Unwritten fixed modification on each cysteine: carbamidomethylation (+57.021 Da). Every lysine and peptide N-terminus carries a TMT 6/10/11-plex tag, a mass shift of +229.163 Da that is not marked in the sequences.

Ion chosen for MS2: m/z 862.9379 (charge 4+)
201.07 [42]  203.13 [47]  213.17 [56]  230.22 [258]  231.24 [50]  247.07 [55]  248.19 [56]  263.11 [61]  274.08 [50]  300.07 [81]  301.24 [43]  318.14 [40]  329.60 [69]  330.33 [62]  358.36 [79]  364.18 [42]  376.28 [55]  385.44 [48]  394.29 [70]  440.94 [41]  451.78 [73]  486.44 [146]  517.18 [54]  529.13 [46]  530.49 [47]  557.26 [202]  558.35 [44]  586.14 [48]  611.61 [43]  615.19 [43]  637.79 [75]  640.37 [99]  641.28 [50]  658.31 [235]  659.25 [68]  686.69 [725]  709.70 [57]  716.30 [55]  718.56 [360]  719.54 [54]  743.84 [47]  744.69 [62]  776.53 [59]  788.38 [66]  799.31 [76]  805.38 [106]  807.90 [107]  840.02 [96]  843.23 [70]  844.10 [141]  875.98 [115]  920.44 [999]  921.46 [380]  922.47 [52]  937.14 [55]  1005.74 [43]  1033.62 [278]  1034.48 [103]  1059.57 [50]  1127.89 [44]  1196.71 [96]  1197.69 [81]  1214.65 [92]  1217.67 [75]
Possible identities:
1) GAQATFDIYTESWAQDPSQENM(+15.99)KK (confidence 99%)
Calculated monoisotopic mass: 3447.7225 Da | Explained intensity: 43% | Backbone bonds with an ion: 9 of 23 | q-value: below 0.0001 | From protein: Bile salt-activated lipase (Cel, Q64285) | Residues: 379-402 | Species: Mus musculus | Precursor neutral mass: 3447.722 Da
Peak annotations: 330.33: a_2, 376.28: y_1, 486.44: b_3, 557.26: b_4, 558.35: b_4 13C, 658.31: b_5, 659.25: b_5 13C, 805.38: b_6, 840.02: y_10++, 844.10: y_17+++, 920.44: b_7, 921.46: b_7 13C, 1033.62: b_8, 1034.48: b_8 13C, 1196.71: b_9, 1197.69: b_9 13C

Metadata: Species sampled: Mus musculus. The protease here was trypsin. MS used: Orbitrap Eclipse. Fragment tolerance: 0.5 m/z.